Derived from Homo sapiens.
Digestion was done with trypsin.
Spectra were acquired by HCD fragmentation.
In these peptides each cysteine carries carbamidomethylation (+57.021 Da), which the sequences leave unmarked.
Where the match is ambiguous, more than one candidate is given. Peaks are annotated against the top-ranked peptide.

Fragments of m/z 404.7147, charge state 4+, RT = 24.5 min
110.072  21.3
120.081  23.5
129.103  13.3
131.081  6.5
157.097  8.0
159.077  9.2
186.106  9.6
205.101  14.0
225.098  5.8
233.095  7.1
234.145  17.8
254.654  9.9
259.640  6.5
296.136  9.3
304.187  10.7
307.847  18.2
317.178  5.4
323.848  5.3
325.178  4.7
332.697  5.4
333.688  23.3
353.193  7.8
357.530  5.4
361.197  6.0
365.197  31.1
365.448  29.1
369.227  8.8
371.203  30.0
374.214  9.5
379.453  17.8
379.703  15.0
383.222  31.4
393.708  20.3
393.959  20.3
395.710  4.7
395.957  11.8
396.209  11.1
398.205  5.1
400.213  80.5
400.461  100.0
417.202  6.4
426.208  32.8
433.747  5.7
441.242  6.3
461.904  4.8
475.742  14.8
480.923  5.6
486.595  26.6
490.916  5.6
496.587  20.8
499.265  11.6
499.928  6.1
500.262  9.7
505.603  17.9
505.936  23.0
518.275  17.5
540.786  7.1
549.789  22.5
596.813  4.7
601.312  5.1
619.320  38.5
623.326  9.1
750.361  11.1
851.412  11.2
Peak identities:
234.145 y2
371.203 y3
186.106 y3^2+
518.275 y4
259.640 y4^2+
619.320 y5
750.361 y6
851.412 y7
426.208 y7^2+
475.742 y8^2+
596.813 y10^2+
398.205 y10^3+
486.595 y12^3+
365.197 y12^4+
505.603 y13^3+
379.453 y13^4+
159.077 b2
296.136 b3
333.688 b6^2+
383.222 b7^2+
433.747 b8^2+
499.265 b9^2+
549.789 b10^2+
623.326 b11^2+
129.103 y1-H2O
353.193 y3-H2O
500.262 y4-H2O
601.312 y5-H2O
417.202 y7-H2O^2+
325.178 b6-NH3^2+
374.214 b7-H2O^2+
540.786 b10-H2O^2+
131.081 a2
400.213 parent-H2O^4+
400.461 parent-NH3^4+
205.101 int TM-CO
225.098 int HS
233.095 int TM
110.072 imm(H)
120.081 imm(F)
365.448 y12^4+ M+1
379.703 y13^4+ M+1
505.936 y13^3+ M+1
Suggested sequence: TGHKNKVTMTFHSK
Assignment confidence: almost certain, 99%
Other candidates: none found
Calculated monoisotopic mass: 1614.8300 Da; Intensity explained: 80%; Protein's organism: Homo sapiens; Measured neutral mass: 1614.830 Da; Residues whose order the peaks leave open: N5-K6, S13-K14